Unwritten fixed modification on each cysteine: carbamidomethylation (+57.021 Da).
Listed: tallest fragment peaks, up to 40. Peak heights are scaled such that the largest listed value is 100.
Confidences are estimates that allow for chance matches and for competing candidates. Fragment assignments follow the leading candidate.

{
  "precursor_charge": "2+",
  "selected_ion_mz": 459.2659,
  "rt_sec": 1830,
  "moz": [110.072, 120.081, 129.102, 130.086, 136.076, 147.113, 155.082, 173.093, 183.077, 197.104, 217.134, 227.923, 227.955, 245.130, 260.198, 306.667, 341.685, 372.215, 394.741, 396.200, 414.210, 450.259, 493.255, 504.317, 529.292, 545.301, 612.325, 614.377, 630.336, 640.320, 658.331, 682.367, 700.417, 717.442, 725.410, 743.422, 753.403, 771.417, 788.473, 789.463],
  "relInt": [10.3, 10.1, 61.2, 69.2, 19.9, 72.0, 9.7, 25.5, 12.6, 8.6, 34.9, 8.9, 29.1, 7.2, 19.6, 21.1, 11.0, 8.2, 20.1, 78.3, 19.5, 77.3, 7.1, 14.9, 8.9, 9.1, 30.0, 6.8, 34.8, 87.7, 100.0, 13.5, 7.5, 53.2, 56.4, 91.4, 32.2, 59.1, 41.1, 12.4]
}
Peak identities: 147.11 y1 +K | 260.20 y2 +I | 504.32 y4 +PF | 717.44 y6 +GR | 788.47 y7 +A | 394.74 y7^2 | 414.21 b4 | 658.33 b6 +PF | 771.42 b7 +I | 129.10 y1-H2O | 130.09 y1-NH3 | 700.42 y6-NH3 | 183.08 b2-H2O | 396.20 b4-H2O | 493.26 b5-H2O | 640.32 b6-H2O | 753.40 b7-H2O | 173.09 a2 | 630.34 a6 | 743.42 a7 | 450.26 precursor-H2O^2 | 217.13 internal-PF-CO | 245.13 internal-PF | 120.08 immonium F
Putative peptide: EAGRPFIK
P(correct): 99%
Chemical formula: C42H68N12O11
Error: +4.6 ppm
Specificity: one end was not made by the enzyme

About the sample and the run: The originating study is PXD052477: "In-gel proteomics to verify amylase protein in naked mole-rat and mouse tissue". The study's record names Mus musculus and Heterocephalus glaber. Conditions of this sample: extract: in-gel tryptic digest. Proteolytic enzyme: trypsin. Spectra were acquired by HCD fragmentation; the instrument was Orbitrap Exploris 480.